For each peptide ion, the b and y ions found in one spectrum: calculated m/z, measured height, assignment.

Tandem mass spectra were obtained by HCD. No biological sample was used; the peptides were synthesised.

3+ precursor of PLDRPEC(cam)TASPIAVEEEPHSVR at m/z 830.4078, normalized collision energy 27
520.75  21 <b9^2>
564.26  36 <b10^2>
595.33  68 <y5>
612.79  56 <b11^2>
669.33  48 <b12^2>
681.85  24 <y12^2>
704.85  70 <b13^2>
724.37  34 <y6>
853.42  49 <y7>
982.46  100 <y8>
1040.48  26 <b9>
1081.53  81 <y9>
1108.52  24 <b20^2>
1127.52  99 <b10>
1152.56  66 <y10>
1337.65  31 <b12>
1362.70  36 <y12>
1408.69  29 <b13>

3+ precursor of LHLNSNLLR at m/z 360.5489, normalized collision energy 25
144.61  1 <y2^2>
175.12  74 <y1>
201.15  4 <y3^2>
239.64  3 <b4^2>
251.15  45 <b2>
258.17  1 <y4^2>
283.16  3 <b5^2>
288.20  100 <y2>
301.68  1 <y5^2>
340.18  2 <b6^2>
364.23  27 <b3>
396.72  1 <b7^2>
401.29  56 <y3>
415.25  1 <y7^2>
478.28  24 <b4>
483.78  1 <y8^2>
515.33  11 <y4>
565.31  11 <b5>
602.36  2 <y5>
679.35  13 <b6>
716.40  1 <y6>
792.44  1 <b7>

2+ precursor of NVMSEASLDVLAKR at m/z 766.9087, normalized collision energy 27
175.12  13 <y1>
214.12  70 <b2>
303.21  7 <y2>
345.16  31 <b3>
374.25  11 <y3>
432.19  11 <b4>
486.80  2 <y9^2>
487.34  10 <y4>
551.32  2 <y10^2>
561.23  6 <b5>
586.40  23 <y5>
594.83  18 <y11^2>
632.27  10 <b6>
660.35  100 <y12^2>
701.43  21 <y6>
709.89  12 <y13^2>
719.30  5 <b7>
814.51  21 <y7>
901.55  52 <y8>
947.41  5 <b9>
972.58  55 <y9>
1046.48  4 <b10>
1101.63  30 <y10>
1188.66  75 <y11>
1319.70  59 <y12>

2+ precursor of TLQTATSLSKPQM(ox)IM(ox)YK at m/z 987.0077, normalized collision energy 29
147.11  14 <y1>
215.14  23 <b2>
310.18  25 <y2>
343.20  35 <b3>
444.25  28 <b4>
457.21  40 <y3>
515.28  27 <b5>
570.30  20 <y4>
765.39  12 <y13^2>
815.91  17 <y14^2>
816.45  38 <b8>
879.94  29 <y15^2>
903.48  12 <b9>
942.44  100 <y7>
1031.57  10 <b10>
1070.54  22 <y8>
1157.57  56 <y9>
1270.65  17 <y10>
1357.69  32 <y11>
1458.73  44 <y12>
1516.80  14 <b14>
1529.77  25 <y13>
1630.82  21 <y14>

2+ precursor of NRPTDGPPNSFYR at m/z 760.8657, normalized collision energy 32
175.12  23 <y1>
271.15  35 <b2>
321.15  7 <b6^2>
338.18  4 <y2>
369.68  3 <b7^2>
485.25  4 <y3>
518.74  3 <b10^2>
584.28  100 <b5>
625.79  16 <y11^2>
641.30  10 <b6>
703.84  3 <y12^2>
783.38  3 <y6>
880.43  12 <y7>
937.45  96 <y8>
1036.48  4 <b10>
1052.48  5 <y9>
1183.55  6 <b11>
1250.58  42 <y11>
1346.61  4 <b12>

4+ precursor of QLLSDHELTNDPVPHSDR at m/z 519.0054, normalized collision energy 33
175.12  8 <y1>
242.15  4 <b2>
257.62  8 <y4^2>
269.81  1 <y7^3>
290.15  1 <y2>
306.15  60 <y5^2>
355.23  1 <b3>
355.68  1 <y6^2>
377.18  9 <y3>
404.21  14 <y7^2>
461.72  1 <y8^2>
468.74  1 <b8^2>
506.24  1 <y13^3>
514.24  10 <y4>
544.59  1 <y14^3>
569.27  2 <y10^2>
573.60  4 <y15^3>
611.29  100 <y5>
611.29  100 <y16^3>
625.81  12 <y11^2>
633.80  2 <b11^2>
690.33  1 <y12^2>
694.35  1 <b6>
758.86  1 <y13^2>
807.41  8 <y7>
823.39  1 <b7>
892.43  1 <b16^2>
922.44  1 <y8>
936.48  1 <b8>
1036.48  1 <y9>
1037.53  1 <b9>
1137.53  1 <y10>
1266.60  1 <b11>

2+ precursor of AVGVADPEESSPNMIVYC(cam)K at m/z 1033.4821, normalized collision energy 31
147.11  8 <y1>
171.11  35 <b2>
228.13  100 <b3>
307.14  41 <y2>
327.20  35 <b4>
398.24  10 <b5>
470.21  61 <y3>
513.27  17 <b6>
569.28  48 <y4>
682.36  19 <y5>
739.36  3 <b8>
777.35  21 <y13^2>
813.40  8 <y6>
868.40  4 <b9>
927.44  4 <y7>
948.43  1 <y17^2>
955.44  2 <b10>
1024.50  55 <y8>
1042.47  3 <b11>
1111.53  20 <y9>
1198.56  25 <y10>
1253.56  2 <b13>
1327.60  15 <y11>
1456.64  6 <y12>
1553.70  64 <y13>
1668.72  12 <y14>
1739.76  10 <y15>

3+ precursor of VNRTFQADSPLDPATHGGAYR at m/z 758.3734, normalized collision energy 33
175.12  9 <y1>
214.12  1 <b2>
330.66  24 <y6^2>
338.18  2 <y2>
370.22  4 <b3>
373.70  3 <b6^2>
381.19  18 <y7^2>
409.22  3 <y3>
416.71  9 <y8^2>
465.23  67 <y9^2>
466.24  14 <y4>
466.73  5 <b8^2>
471.27  2 <b4>
510.25  6 <b9^2>
522.75  7 <y10^2>
523.26  53 <y5>
558.78  3 <b10^2>
618.34  7 <b5>
627.81  6 <y12^2>
660.32  37 <y6>
671.33  3 <y13^2>
672.83  1 <b12^2>
721.36  1 <b13^2>
746.39  14 <b6>
761.37  31 <y7>
817.43  9 <b7>
832.41  18 <y8>
875.93  1 <b16^2>
929.46  100 <y9>
932.46  61 <b8>
1019.49  40 <b9>
1044.49  19 <y10>
1157.57  5 <y11>
1229.63  5 <b11>
1254.62  5 <y12>
1341.65  1 <y13>
1344.65  52 <b12>
1512.74  1 <b14>
1613.79  1 <b15>

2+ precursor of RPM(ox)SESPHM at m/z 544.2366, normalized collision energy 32
150.06  3 <y1>
254.16  4 <b2>
287.12  20 <y2>
309.14  2 <b5^2>
352.66  10 <b6^2>
384.17  16 <y3>
401.18  6 <b7^2>
469.71  41 <b8^2>
488.23  2 <b4>
617.27  16 <b5>
704.30  100 <b6>
801.36  7 <b7>
931.36  2 <y8>

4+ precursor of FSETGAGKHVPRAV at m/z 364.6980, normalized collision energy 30
118.09  3 <y1>
189.12  2 <y2>
221.64  6 <y4^2>
235.11  6 <b2>
339.71  18 <y6^2>
345.22  4 <y3>
364.88  2 <y11^3>
403.75  3 <y7^2>
432.26  12 <y8^2>
442.28  100 <y4>
467.78  9 <y9^2>
496.29  32 <y10^2>
541.35  29 <y5>
546.82  57 <y11^2>
611.34  5 <y12^2>
678.40  34 <y6>

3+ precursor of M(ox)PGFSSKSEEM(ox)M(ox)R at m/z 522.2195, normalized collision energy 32
175.12  28 <y1>
245.10  27 <b2>
469.19  20 <y3>
515.22  33 <y8^2>
558.74  42 <y9^2>
598.23  19 <y4>
632.27  25 <y10^2>
660.78  100 <y11^2>
709.31  56 <y12^2>
727.27  25 <y5>
814.31  29 <y6>

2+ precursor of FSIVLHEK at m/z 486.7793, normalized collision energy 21
147.11  7 <y1>
235.11  66 <b2>
276.16  14 <y2>
348.19  16 <b3>
369.73  54 <y6^2>
413.25  27 <y7^2>
447.26  13 <b4>
526.30  53 <y4>
560.34  2 <b5>
625.37  98 <y5>
697.40  9 <b6>
738.45  100 <y6>
825.48  52 <y7>

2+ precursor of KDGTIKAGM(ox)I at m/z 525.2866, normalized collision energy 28
132.10  5 <y1>
244.13  22 <b2>
279.14  7 <y2>
301.15  3 <b3>
336.16  7 <y3>
402.20  3 <b4>
407.20  8 <y4>
459.74  20 <b9^2>
515.28  16 <b5>
535.29  28 <y5>
643.38  16 <b6>
648.37  17 <y6>
714.41  8 <b7>
749.42  7 <y7>
771.44  7 <b8>
806.44  60 <y8>
918.47  3 <b9>
921.47  100 <y9>